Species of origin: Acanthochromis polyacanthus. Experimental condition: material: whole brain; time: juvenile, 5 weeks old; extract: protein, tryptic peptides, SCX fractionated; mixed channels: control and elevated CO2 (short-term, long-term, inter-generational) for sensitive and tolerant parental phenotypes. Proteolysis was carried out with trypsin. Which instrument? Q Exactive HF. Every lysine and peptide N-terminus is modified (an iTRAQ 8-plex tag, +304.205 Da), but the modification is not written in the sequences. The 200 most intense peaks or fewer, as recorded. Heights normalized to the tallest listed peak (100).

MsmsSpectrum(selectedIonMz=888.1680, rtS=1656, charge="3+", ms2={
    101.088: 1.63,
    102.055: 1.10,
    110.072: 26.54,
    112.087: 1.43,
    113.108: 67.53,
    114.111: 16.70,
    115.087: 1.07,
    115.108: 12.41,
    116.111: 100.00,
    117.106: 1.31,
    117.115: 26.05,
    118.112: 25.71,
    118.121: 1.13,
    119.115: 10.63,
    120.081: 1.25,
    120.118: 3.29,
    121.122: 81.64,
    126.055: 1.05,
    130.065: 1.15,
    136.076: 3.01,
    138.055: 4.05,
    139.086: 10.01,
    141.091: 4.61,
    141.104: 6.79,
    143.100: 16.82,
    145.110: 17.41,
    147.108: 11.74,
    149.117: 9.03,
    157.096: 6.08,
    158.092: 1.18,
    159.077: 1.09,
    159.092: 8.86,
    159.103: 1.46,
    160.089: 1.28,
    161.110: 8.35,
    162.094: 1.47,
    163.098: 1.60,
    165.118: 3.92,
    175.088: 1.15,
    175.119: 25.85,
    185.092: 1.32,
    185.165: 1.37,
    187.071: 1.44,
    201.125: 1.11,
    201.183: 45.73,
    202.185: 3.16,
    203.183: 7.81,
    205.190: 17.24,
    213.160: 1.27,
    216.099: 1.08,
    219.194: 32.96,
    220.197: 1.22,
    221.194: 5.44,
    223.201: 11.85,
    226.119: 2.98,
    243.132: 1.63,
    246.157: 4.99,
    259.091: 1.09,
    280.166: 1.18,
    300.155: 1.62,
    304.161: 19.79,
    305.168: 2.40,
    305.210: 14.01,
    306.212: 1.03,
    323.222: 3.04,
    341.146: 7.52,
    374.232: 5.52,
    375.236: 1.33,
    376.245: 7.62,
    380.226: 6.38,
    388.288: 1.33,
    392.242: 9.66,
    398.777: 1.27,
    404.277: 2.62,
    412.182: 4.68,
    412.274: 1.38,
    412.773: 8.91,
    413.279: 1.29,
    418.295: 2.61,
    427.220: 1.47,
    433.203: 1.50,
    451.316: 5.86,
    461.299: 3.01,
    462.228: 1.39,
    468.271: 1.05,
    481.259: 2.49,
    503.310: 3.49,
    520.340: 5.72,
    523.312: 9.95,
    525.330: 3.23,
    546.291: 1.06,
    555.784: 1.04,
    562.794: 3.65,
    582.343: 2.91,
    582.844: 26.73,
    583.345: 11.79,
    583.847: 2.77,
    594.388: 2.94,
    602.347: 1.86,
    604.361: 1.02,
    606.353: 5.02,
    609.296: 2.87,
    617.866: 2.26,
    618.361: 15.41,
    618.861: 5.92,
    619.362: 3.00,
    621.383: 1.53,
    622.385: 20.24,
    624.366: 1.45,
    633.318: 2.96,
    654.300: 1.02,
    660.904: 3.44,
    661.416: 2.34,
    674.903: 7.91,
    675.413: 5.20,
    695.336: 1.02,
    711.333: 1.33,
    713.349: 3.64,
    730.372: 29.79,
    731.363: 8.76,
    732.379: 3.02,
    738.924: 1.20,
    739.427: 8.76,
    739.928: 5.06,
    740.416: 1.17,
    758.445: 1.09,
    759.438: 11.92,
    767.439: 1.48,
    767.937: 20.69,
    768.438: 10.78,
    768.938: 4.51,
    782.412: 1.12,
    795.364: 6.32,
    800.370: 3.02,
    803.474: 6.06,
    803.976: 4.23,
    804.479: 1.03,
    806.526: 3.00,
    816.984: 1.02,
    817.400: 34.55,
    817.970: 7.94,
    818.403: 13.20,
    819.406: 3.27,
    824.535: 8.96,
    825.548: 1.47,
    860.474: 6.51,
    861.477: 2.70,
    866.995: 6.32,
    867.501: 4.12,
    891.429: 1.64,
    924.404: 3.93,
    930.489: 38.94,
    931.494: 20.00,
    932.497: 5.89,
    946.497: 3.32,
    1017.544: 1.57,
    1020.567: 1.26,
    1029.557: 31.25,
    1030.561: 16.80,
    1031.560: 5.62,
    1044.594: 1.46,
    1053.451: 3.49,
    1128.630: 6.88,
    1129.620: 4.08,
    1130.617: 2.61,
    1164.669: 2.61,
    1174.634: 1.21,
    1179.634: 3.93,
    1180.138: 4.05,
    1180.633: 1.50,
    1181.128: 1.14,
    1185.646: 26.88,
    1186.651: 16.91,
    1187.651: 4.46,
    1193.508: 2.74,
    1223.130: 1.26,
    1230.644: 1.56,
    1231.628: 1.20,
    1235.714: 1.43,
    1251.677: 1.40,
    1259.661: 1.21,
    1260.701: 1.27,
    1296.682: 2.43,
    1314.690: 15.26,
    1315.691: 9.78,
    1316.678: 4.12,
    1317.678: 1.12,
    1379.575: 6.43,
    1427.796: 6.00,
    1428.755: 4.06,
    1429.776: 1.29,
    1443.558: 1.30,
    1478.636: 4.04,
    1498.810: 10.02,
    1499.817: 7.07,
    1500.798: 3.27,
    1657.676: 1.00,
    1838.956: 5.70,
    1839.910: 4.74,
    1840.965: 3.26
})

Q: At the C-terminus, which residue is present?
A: Arginine, R.

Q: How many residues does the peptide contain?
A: Residue count: 19.

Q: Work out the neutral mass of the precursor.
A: M = (m/z − 1.00728) × 3 = 2661.482 Da.

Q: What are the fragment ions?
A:
y1: 175.119
y2: 304.161
y3: 433.203
y4: 546.291
y5: 633.318
y6: 730.372
y7: 817.400
y8: 930.489
y9: 1029.557
y10: 1128.630
y11: 1185.646
y12: 1314.690
y14: 1498.810
y17: 1838.956
b1: 392.242
b2: 824.535
b2^2: 412.773
b3^2: 461.299
b4^2: 525.330
b5: 1164.669
b5^2: 582.844
b6: 1235.714
b6^2: 618.361
b7^2: 674.903
b8^2: 739.427
b9^2: 767.937
b11^2: 866.995
y1-NH3: 158.092
y6-NH3: 713.349
y7-NH3: 800.370
y12-H2O: 1296.682
b2-H2O: 806.526
int. GV: 157.096
int. DA-CO: 159.077
int. SP: 185.092
int. VL-CO: 185.165
int. DA: 187.071
int. LS: 201.125
int. VL: 213.160
int. PQ: 226.119
int. LE: 243.132
int. EE: 259.091
int. DAL: 300.155
int. PQD: 341.146
int. PQDA: 412.182
int. PSLE: 427.220
E immonium: 102.055
R-NH3 immonium: 112.087
tag ion: 305.210
reporter ion: 113.108
reporter ion: 114.111
reporter ion: 115.108
reporter ion: 116.111
reporter ion: 117.106
reporter ion: 117.115
reporter ion: 118.112
reporter ion: 118.121
reporter ion: 119.115
reporter ion: 120.118
reporter ion: 121.122
y2 13C: 305.168
tag ion 13C: 306.212
b2^2 13C: 413.279
b5^2 13C: 583.345
b5^2 13C2: 583.847
b6^2 13C: 618.861
b6^2 13C2: 619.362
b8^2 13C: 739.928
b9^2 13C: 768.438
b9^2 13C2: 768.938
y7 13C: 818.403
y7 13C2: 819.406
b11^2 13C: 867.501
y8 13C: 931.494
y8 13C2: 932.497
y9 13C: 1030.561
y9 13C2: 1031.560
y11 13C: 1186.651
y11 13C2: 1187.651
y12 13C: 1315.691
y14 13C: 1499.817

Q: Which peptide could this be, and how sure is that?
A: SKPQDALEGVVLSPSLEER (99%)